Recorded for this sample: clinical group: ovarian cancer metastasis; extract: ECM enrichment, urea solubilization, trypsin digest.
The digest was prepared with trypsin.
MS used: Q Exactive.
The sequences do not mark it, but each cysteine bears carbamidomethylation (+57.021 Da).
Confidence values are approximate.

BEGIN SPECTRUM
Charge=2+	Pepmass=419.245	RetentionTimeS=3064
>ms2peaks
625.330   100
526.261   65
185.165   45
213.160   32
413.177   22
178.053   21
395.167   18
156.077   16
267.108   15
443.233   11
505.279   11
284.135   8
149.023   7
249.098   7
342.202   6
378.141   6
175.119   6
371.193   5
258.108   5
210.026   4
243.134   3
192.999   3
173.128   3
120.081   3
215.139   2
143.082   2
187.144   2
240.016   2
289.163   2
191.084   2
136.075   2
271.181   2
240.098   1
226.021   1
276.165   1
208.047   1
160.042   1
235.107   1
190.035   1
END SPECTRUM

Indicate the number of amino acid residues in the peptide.
The peptide is 7 residues long.

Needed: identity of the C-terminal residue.
Histidine, H.

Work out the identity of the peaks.
156.077: y1 +H; 284.135: y2 +Q; 413.177: y3 +E; 526.261: y4 +L; 625.330: y5 +V; 213.160: b2 +VL; 267.108: y2-NH3; 395.167: y3-H2O; 185.165: a2; 215.139: int. LE-CO; 240.098: int. EQ-H2O; 243.134: int. LE; 258.108: int. EQ; 342.202: int. VLE; 371.193: int. LEQ

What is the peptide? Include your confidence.
1. VLVLEQH | 0.99

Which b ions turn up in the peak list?
b2.

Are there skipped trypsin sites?
None present.

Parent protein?
All-trans-retinol 13,14-reductase (RETSAT, Q6NUM9), residues 93 to 99.

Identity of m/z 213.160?
m/z: 213.160 | Ion: b2 | Description: the first 2 residues (VL), charge 1+